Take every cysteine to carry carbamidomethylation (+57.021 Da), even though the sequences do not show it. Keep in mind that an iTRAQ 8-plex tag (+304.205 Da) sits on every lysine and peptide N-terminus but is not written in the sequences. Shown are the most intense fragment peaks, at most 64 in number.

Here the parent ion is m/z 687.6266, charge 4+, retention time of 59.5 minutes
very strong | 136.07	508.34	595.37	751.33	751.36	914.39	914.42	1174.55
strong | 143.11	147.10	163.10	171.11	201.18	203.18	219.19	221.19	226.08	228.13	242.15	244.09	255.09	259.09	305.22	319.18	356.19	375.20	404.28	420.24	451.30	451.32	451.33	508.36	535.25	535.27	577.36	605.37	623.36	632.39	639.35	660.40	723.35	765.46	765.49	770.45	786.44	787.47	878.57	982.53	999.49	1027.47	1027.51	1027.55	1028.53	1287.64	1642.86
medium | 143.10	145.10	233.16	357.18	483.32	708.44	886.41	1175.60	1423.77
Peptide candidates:
* DDSEYIFLNQLGGILGLSGK, 99%
Elemental formula: C110[13C]14H199N29[15N]2O38
Calculated mass: 2746.5003 Da
Matched intensity: 41%
Cleavages seen: 13 of 19
Precursor neutral mass: 2746.477 Da
Stretches of unproven order: S3-E4, N9-I14
Interpreted peaks: 595.37 [y(3)] | 914.39 [b(5)] | 508.34 [y(2)] | 1174.55 [b(7)] | 751.33 [b(4)] | 1027.47 [b(6)] | 420.24 [b(1)] | 765.49 [y(5)] | 535.27 [b(2)] | 723.35 [a(4)] | 451.32 [y(1)] | 228.13 [int. LGG] | 878.57 [y(6)] | 1287.64 [b(8)] | 356.19 [int. LNQ] | 787.47 [y(13) 2+] | 577.36 [y(3)-H2O] | 999.49 [a(6)] | 375.20 [int. FLN] | 886.41 [a(5)] | 708.44 [y(4)]

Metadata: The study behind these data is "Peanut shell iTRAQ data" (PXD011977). The sample analysed here came from Arachis hypogaea. The peptides result from digestion with trypsin. The instrument used was TripleTOF 5600.